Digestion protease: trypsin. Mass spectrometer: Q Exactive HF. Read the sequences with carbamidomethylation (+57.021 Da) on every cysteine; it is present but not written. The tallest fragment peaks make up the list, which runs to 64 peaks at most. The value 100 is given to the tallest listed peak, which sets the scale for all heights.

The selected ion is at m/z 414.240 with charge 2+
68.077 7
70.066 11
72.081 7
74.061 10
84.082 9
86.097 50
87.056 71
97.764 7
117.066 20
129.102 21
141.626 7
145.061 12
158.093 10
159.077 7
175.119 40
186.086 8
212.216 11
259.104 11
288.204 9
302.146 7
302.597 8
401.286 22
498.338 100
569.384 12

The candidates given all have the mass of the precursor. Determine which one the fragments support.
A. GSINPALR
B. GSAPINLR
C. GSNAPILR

GSNAPILR (C).

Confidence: 99%
Fragment annotation: y4+ at 498.338, imm N at 87.056, imm L/I at 86.097, y1+ at 175.119, y3+ at 401.286, a2+ at 117.066, y5+ at 569.384, b2+ at 145.061, b3+ at 259.104, imm P at 70.066, y1-NH3+ at 158.093, y2+ at 288.204, internal NA at 186.086